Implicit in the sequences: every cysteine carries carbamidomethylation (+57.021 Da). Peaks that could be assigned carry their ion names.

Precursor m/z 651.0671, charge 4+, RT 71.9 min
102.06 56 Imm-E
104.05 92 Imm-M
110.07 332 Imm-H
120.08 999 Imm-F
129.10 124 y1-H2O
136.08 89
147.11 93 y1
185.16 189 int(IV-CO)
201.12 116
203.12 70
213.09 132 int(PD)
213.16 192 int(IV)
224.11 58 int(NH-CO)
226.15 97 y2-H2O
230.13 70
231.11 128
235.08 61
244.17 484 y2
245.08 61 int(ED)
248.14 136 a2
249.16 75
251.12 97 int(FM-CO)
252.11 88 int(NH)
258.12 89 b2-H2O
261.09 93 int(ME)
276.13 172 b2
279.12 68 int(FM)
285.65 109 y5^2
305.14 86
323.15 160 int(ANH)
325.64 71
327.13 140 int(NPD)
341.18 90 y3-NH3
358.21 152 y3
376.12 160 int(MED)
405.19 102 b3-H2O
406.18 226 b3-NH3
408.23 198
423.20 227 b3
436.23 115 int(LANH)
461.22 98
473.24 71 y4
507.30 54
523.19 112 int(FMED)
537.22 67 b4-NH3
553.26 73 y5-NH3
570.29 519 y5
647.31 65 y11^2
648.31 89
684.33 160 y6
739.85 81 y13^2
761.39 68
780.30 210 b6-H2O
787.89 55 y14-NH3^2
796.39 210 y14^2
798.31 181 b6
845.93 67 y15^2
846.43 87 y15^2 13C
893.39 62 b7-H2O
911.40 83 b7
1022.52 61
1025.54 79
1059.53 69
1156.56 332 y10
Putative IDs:
1. QFFMEDIVLANHPDIFNPDNPK, 99%
Modified residues: none
Calculated monoisotopic mass: 2600.2370 Da
Precursor mass error: +0.9 ppm
Bond coverage: 14 of 21
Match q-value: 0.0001
Source protein: Double-strand break repair protein MRE11 (MRE11, P49959)
Protein positions: 306-327
Precursor neutral mass: 2600.239 Da

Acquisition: The biological source of the sample is Homo sapiens. The digestion used trypsin. For these measurements the instrument was Q Exactive and fragmentation was done by HCD.